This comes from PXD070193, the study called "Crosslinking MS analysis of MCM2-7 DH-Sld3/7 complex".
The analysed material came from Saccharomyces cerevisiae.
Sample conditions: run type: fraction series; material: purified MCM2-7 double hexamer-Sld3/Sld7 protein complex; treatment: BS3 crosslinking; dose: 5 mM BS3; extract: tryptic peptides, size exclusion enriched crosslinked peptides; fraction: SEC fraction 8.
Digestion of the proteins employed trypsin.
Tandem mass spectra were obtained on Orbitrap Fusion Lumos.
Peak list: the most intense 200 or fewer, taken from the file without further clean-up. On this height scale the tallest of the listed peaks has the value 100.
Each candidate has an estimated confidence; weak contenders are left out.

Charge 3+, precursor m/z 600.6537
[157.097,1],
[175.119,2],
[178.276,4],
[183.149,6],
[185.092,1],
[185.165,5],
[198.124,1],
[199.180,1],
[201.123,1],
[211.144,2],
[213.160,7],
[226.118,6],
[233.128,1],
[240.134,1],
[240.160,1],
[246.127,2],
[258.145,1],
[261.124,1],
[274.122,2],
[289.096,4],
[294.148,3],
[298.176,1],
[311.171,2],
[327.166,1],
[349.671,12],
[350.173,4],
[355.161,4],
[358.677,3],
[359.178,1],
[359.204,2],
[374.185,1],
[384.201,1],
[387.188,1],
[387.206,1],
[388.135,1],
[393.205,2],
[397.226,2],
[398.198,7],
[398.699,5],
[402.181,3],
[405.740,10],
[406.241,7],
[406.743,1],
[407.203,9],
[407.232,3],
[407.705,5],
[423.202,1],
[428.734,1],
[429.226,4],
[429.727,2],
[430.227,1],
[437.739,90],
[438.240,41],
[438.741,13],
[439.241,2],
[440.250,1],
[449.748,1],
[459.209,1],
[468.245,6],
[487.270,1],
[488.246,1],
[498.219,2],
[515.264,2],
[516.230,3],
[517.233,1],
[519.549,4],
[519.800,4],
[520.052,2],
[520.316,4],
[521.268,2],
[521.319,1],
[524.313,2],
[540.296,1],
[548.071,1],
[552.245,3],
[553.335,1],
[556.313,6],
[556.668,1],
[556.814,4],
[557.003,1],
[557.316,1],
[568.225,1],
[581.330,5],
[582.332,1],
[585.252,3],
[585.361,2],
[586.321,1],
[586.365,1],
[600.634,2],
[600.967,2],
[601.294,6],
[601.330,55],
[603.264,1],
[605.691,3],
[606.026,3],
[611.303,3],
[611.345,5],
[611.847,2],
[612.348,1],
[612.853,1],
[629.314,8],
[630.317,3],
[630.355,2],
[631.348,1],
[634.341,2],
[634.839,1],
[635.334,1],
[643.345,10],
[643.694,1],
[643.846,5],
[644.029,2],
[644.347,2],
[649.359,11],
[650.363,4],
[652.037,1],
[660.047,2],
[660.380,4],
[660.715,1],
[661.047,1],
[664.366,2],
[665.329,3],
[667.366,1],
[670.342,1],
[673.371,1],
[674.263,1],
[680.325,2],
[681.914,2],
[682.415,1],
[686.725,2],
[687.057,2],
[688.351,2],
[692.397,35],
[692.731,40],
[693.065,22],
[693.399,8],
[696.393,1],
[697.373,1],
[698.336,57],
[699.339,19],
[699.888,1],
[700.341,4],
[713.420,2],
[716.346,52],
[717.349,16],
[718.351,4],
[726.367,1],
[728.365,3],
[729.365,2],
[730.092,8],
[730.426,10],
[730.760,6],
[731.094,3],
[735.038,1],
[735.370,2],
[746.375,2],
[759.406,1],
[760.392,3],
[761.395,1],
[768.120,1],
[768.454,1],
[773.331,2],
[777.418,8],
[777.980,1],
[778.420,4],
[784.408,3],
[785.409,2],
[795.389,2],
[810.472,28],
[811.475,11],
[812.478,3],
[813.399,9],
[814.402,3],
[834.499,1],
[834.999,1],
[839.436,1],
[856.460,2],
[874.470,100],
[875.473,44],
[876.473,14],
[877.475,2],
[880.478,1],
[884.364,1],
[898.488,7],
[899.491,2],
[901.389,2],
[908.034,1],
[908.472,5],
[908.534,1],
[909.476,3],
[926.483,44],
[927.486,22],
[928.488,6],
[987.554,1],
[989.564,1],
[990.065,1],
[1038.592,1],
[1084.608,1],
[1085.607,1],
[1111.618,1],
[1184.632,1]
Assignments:
* 183.15 = int. PI-CO
* 185.09 = b_3-H2O++
* 198.12 = int. PQ-CO
* 201.12 = int. IS
* 211.14 = int. PI
* 226.12 = int. PQ
* 240.13 = b_2-H2O+
* 258.15 = b_2+
* 294.15 = y_2+
* 298.18 = int. ISP
* 349.67 = b_6-H2O++
* 350.17 = b_6-H2O++ iso1
* 355.16 = int. PQE
* 358.68 = b_6++
* 359.18 = b_6++ iso1
* 387.19 = b_3+
* 388.14 = int. EEE
* 398.20 = b_7-H2O++
* 398.70 = b_7-H2O++ iso1
* 405.74 = y_7-CH4SO++
* 406.24 = y_7-CH4SO++ iso1
* 406.74 = y_7-CH4SO++ iso2
* 407.20 = b_7++
* 407.23 = y_3+
* 407.71 = b_7++ iso1
* 428.73 = y_7-H2O++
* 429.23 = y_7-NH3++
* 429.73 = y_7-NH3++ iso1
* 430.23 = y_7-NH3++ iso2
* 437.74 = y_7++
* 438.24 = y_7++ iso1
* 438.74 = y_7++ iso2
* 439.24 = y_7++ iso3
* 459.21 = int. EEIS
* 468.25 = int. IPQE
* 498.22 = b_4-H2O+
* 516.23 = b_4+
* 517.23 = b_4+ iso1
* 520.32 = y_4+
* 521.32 = y_4+ iso1
* 581.33 = int. PQELL
* 582.33 = int. PQELL iso1
* 585.36 = y_5-CH4SO+
* 586.32 = y_10++
* 586.37 = y_5-CH4SO+ iso1
* 611.30 = b_5-H2O+
* 629.31 = b_5+
* 630.32 = b_5+ iso1
* 631.35 = y_5-H2O+
* 649.36 = y_5+
* 650.36 = y_5+ iso1
* 688.35 = a_6+
* 698.34 = b_6-H2O+
* 699.34 = b_6-H2O+ iso1
* 700.34 = b_6-H2O+ iso2
* 713.42 = y_6-CH4SO+
* 716.35 = b_6+
* 717.35 = b_6+ iso1
* 718.35 = b_6+ iso2
* 728.37 = int. PQELLM[Oxidation]
* 729.37 = int. PQELLM[Oxidation] iso1
* 759.41 = y_6-H2O+
* 760.39 = y_6-NH3+
* 761.40 = y_6-NH3+ iso1
* 777.42 = y_6+
* 778.42 = y_6+ iso1
* 785.41 = a_7+
* 795.39 = b_7-H2O+
* 810.47 = y_7-CH4SO+
* 811.48 = y_7-CH4SO+ iso1
* 812.48 = y_7-CH4SO+ iso2
* 813.40 = b_7+
* 814.40 = b_7+ iso1
* 856.46 = y_7-H2O+
* 874.47 = y_7+
* 875.47 = y_7+ iso1
* 876.47 = y_7+ iso2
* 877.48 = y_7+ iso3
* 898.49 = a_8+
* 899.49 = a_8+ iso1
* 908.47 = b_8-H2O+
* 909.48 = b_8-H2O+ iso1
* 926.48 = b_8+
* 927.49 = b_8+ iso1
* 928.49 = b_8+ iso2
* 987.55 = y_8+
* 1084.61 = y_9+
* 1085.61 = y_9+ iso1
First choice: KEEEISPIPQELLM[Oxidation]K
Est. probability: 0.99
Mods: oxidation on M14 | Formula: C79H134N18O27S | Calculated monoisotopic mass: 1798.9387 Da | Precursor mass error: +0.3 ppm | Backbone bonds with an ion: 12 of 14 | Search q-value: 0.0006 | Protein's organism: Saccharomyces cerevisiae | Order not fixed by the main ion series: K1-E2, M14-K15